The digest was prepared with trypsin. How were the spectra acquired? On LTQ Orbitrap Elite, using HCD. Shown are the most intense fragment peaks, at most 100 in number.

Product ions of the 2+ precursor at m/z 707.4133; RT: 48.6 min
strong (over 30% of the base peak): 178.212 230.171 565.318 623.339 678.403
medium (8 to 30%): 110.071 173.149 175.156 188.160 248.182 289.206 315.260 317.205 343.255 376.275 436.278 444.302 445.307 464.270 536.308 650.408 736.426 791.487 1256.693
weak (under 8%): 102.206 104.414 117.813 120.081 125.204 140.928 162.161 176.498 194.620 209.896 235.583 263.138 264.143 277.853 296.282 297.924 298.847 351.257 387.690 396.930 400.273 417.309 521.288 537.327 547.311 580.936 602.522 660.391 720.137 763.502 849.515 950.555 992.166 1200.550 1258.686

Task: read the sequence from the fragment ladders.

The precursor has m/z 707.4133 and charge 2+, which gives a neutral mass of 1412.812 Da.

y series (read from the C-terminus; start 19.018, water plus a proton):
y1 376.275: +357.257 = K(+229.16)
y2 536.308: +160.033 = C(+57.02)
y3 623.339: +87.031 = S
y4 736.426: +113.087 = L/I
y5 849.515: +113.089 = L/I
y6 950.555: +101.040 = T
Subtracting the last y ion from MH+: 463.26 = a gap consistent with A + Y, or F + S, or H + P, after taking off the terminal +229.16

b series, N-terminal residue first, counted from a proton (1.007):
b1 317.205: +316.198 = S with the terminal +229.16
b2 464.270: +147.065 = F
b3 565.318: +101.048 = T
b4 678.403: +113.085 = L/I
b5 791.487: +113.084 = L/I
Gap between the last b ion and the whole peptide (MH+, less water): 604.32 = an open gap

Calculated mass 1412.810 Da; matched peptide (+229.16)-SFTLISC(+57.02)K(+229.16). Note that the steps do not separate L from I.

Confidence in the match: 0.99
Labelled peaks: {"y1": 376.275, "y2": 536.308, "y3": 623.339, "y4": 736.426, "y5": 849.515, "y6": 950.555, "b1": 317.205, "b2": 464.270, "b3": 565.318, "b4": 678.403, "b5": 791.487, "b3-H2O": 547.311, "b4-H2O": 660.391, "a1": 289.206, "a2": 436.278, "a3": 537.327, "a4": 650.408, "imm. F": 120.081, "intact tag": 230.171}